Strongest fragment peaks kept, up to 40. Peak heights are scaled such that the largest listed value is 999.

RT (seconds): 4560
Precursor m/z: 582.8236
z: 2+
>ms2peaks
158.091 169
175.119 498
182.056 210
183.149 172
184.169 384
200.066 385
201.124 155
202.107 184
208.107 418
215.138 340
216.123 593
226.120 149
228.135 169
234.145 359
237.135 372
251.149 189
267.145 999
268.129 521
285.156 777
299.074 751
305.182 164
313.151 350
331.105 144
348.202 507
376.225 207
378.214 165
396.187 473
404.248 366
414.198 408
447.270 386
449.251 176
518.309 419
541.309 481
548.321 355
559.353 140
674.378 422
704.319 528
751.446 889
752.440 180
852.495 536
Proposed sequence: [Formyl]-NGITPLHVASK
Posterior probability: 0.85
Not ruled out: nothing close
Monoisotopic mass: 1163.6299 Da
Precursor error: +2.4 ppm
Matched intensity: 47%
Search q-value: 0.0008
Organism: Mus musculus
Stretches of unproven order: N1-G2, P5-L6, S10-K11
Interpreted peaks: 182.056 -> b2-H2O | 200.066 -> b2 | 234.145 -> y2 | 285.156 -> a3 | 305.182 -> y3 | 313.151 -> b3 | 348.202 -> int(PLH) | 376.225 -> y7^2 | 396.187 -> b4-H2O | 404.248 -> y4 | 414.198 -> b4 | 447.270 -> int(PLHV) | 449.251 -> int(TPLH) | 518.309 -> int(PLHVA) | 541.309 -> y5 | 751.446 -> y7 | 852.495 -> y8

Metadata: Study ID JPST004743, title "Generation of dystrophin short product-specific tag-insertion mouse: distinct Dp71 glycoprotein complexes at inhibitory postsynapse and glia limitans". Organism(s): Mus musculus. Digest: trypsin. Setup: Q Exactive, HCD.